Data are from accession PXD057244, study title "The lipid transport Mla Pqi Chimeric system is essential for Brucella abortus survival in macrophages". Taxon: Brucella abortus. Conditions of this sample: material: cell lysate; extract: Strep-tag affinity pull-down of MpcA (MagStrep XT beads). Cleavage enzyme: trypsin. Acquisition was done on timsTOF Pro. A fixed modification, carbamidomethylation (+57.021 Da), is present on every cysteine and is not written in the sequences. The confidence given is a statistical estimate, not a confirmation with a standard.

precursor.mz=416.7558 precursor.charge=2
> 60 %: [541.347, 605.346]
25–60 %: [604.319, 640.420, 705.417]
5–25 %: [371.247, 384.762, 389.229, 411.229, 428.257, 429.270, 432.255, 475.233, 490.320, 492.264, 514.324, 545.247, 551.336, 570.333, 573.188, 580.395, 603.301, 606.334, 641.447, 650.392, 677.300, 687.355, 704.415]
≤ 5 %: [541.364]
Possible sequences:
* KVLGM[+15.9949]IR (confidence 0.98)
Mods: oxidation on M5
Monoisotopic mass: 831.5000 Da
Mass error: -3.6 ppm
Share of listed intensity explained: 36%
Taxon: Brucella abortus
Stretches of unproven order: G4-R7
Matched peaks: 492.26 = y4 | 605.35 = y5 | 704.42 = y6 | 475.23 = y4-NH3 | 541.35 = y5-CH4SO